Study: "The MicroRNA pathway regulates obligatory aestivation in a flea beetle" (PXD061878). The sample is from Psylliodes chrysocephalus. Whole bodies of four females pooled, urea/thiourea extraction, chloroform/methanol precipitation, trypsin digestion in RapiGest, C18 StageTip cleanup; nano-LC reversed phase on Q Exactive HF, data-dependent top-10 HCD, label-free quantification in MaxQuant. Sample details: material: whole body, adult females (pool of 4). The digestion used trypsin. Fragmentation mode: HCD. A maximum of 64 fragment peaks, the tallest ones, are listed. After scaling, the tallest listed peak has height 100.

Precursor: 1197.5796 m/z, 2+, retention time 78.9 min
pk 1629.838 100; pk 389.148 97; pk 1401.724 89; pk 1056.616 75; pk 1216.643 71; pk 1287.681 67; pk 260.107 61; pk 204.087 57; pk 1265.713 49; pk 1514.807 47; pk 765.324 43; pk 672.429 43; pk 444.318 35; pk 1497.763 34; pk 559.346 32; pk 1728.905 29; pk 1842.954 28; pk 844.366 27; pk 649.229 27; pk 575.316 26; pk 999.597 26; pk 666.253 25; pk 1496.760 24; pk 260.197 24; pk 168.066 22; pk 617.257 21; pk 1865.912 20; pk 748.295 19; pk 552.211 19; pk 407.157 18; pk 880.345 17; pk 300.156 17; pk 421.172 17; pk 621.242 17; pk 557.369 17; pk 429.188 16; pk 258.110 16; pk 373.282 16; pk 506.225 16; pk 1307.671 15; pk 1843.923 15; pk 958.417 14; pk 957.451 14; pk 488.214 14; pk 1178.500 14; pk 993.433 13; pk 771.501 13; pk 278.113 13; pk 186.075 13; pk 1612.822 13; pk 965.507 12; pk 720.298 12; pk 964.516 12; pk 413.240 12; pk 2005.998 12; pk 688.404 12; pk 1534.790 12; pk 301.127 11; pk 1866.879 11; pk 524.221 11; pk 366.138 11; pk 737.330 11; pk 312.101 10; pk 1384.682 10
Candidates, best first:
  MQEYNVDLNAC[Carbamidomethyl]GPMVLDALIK | near certain
Modified residues: carbamidomethylation on C11
Formula: C103H168N26O33S3
Theoretical neutral mass: 2393.1429 Da
Mass error: +0.7 ppm
Protein: Succinate dehydrogenase [ubiquinone] iron-sulfur subunit, mitochondrial (PSYICH_LOCUS3738, A0A9P0CM05)
Precursor neutral mass: 2393.145 Da
Residues whose order the peaks leave open: M1-Q2, P13-M14, I20-K21
What each peak is:
pk 1629.838 100 y15; pk 389.148 97 b3; pk 1401.724 89 y13; pk 1056.616 75 y10; pk 1216.643 71 y11; pk 1287.681 67 y12; pk 260.107 61 b2; pk 204.087 57 ?; pk 1265.713 49 ?; pk 1514.807 47 y14; pk 765.324 43 b6; pk 672.429 43 y6; pk 444.318 35 y4; pk 1497.763 34 ?; pk 559.346 32 y5; pk 1728.905 29 y16; pk 1842.954 28 y17; pk 844.366 27 ?; pk 649.229 27 b5-NH3; pk 575.316 26 ?; pk 999.597 26 y9; pk 666.253 25 b5; pk 1496.760 24 ?; pk 260.197 24 y2; pk 168.066 22 ?; pk 617.257 21 ?; pk 1865.912 20 ?; pk 748.295 19 b6-NH3; pk 552.211 19 b4; pk 407.157 18 int. EYN; pk 880.345 17 b7; pk 300.156 17 int. LDA; pk 421.172 17 int. QEY; pk 621.242 17 ?; pk 557.369 17 ?; pk 429.188 16 ?; pk 258.110 16 int. QE; pk 373.282 16 y3; pk 506.225 16 int. EYNV; pk 1307.671 15 ?; pk 1843.923 15 ?; pk 958.417 14 ?; pk 957.451 14 ?; pk 488.214 14 ?; pk 1178.500 14 ?; pk 993.433 13 b8; pk 771.501 13 y7; pk 278.113 13 int. YN; pk 186.075 13 ?; pk 1612.822 13 y15-NH3; pk 965.507 12 ?; pk 720.298 12 ?; pk 964.516 12 ?; pk 413.240 12 int. LDAL; pk 2005.998 12 y18; pk 688.404 12 ?; pk 1534.790 12 ?; pk 301.127 11 ?; pk 1866.879 11 ?; pk 524.221 11 a4; pk 366.138 11 ?; pk 737.330 11 a6; pk 312.101 10 ?; pk 1384.682 10 y13-NH3